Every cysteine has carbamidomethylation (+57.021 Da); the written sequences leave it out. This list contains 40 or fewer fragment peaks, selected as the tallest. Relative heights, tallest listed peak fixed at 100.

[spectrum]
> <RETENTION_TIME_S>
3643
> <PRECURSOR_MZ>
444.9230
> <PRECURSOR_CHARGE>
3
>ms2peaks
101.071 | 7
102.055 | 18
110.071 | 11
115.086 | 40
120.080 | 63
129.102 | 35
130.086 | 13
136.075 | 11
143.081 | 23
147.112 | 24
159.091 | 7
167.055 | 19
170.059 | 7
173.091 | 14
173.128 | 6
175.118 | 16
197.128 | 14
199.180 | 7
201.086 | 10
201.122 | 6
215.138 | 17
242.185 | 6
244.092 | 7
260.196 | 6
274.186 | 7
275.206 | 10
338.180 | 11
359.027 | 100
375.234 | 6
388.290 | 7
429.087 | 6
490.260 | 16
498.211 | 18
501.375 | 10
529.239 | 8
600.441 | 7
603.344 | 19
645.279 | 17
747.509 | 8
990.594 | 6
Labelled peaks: imm E 102.055, a2 115.086, imm F 120.080, y1-H2O 129.102, y1-NH3 130.086, b2 143.081, y1 147.112, y2 275.206, y3 388.290, y4 501.375, y5 600.441, y6 747.509, y8 990.594
Sequence: AAAENEFVLLKK
Estimated confidence: firm
Error: +1.7 ppm
Share of listed intensity explained: 41%
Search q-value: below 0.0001
Stretches of unproven order: A3-E4, N5-E6

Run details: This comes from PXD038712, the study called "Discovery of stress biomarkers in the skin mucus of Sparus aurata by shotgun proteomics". Sample: Sparus aurata. Experimental condition: material: skin mucus; treatment: hypoxia. Proteolytic enzyme: trypsin. Acquisition was done on Q Exactive.